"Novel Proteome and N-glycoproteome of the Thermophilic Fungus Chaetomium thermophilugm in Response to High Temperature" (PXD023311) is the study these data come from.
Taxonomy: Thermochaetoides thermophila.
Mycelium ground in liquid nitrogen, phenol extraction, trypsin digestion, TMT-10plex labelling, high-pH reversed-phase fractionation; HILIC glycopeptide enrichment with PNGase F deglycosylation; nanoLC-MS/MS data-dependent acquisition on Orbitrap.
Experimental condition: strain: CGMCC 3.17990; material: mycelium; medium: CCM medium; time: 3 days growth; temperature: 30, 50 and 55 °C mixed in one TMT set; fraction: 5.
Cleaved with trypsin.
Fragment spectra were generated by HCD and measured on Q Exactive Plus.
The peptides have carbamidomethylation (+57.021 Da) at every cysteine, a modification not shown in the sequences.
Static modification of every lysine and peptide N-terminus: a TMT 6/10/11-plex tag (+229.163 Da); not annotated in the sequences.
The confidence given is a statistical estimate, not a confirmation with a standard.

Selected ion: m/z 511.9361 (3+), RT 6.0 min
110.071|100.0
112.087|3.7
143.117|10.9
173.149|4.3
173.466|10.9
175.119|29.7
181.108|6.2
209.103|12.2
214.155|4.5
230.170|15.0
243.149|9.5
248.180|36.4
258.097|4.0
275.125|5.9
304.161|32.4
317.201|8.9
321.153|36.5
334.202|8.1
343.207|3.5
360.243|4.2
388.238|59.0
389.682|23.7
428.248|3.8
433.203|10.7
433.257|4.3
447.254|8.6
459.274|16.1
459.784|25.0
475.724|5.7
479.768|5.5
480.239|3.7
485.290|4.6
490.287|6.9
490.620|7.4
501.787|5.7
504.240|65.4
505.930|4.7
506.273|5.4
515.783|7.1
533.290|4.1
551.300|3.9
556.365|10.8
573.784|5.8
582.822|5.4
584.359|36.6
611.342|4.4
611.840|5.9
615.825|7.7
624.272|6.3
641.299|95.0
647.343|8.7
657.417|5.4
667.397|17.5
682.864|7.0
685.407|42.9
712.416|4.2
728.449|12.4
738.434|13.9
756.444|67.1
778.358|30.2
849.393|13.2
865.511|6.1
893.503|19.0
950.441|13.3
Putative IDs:
1. SAPVTAHHAEER | 0.99
Monoisotopic mass: 1532.7898 Da | Error: -2.2 ppm | Share of listed intensity explained: 80% | Bonds covered: 11 of 11 | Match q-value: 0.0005 | Neutral mass: 1532.786 Da | Stretches of unproven order: none
Matched peaks:
110.071|100.0 immonium H
112.087|3.7 immonium R-NH3
143.117|10.9 unassigned
173.149|4.3 unassigned
173.466|10.9 unassigned
175.119|29.7 y(1)
181.108|6.2 int. AH-CO
209.103|12.2 int. AH
214.155|4.5 unassigned
230.170|15.0 tag ion
243.149|9.5 unassigned
248.180|36.4 unassigned
258.097|4.0 unassigned
275.125|5.9 int. HH
304.161|32.4 y(2)
317.201|8.9 b(1)
321.153|36.5 y(5)²⁺
334.202|8.1 unassigned
343.207|3.5 unassigned
360.243|4.2 a(2)
388.238|59.0 b(2)
389.682|23.7 y(6)²⁺
428.248|3.8 unassigned
433.203|10.7 y(3)
433.257|4.3 unassigned
447.254|8.6 b(7)²⁺
459.274|16.1 unassigned
459.784|25.0 unassigned
475.724|5.7 y(8)²⁺
479.768|5.5 unassigned
480.239|3.7 unassigned
485.290|4.6 b(3)
490.287|6.9 unassigned
490.620|7.4 unassigned
501.787|5.7 unassigned
504.240|65.4 y(4)
505.930|4.7 precursor-H2O³⁺
506.273|5.4 int. PVTAH
515.783|7.1 b(8)²⁺
533.290|4.1 unassigned
551.300|3.9 b(9)²⁺
556.365|10.8 a(4)
573.784|5.8 y(10)²⁺
582.822|5.4 unassigned
584.359|36.6 b(4)
611.342|4.4 unassigned
611.840|5.9 unassigned
615.825|7.7 b(10)²⁺
624.272|6.3 y(5)-NH3
641.299|95.0 y(5)
647.343|8.7 unassigned
657.417|5.4 unassigned
667.397|17.5 b(5)-H2O
682.864|7.0 unassigned
685.407|42.9 b(5)
712.416|4.2 unassigned
728.449|12.4 a(6)
738.434|13.9 b(6)-H2O
756.444|67.1 b(6)
778.358|30.2 y(6)
849.393|13.2 y(7)
865.511|6.1 a(7)
893.503|19.0 b(7)
950.441|13.3 y(8)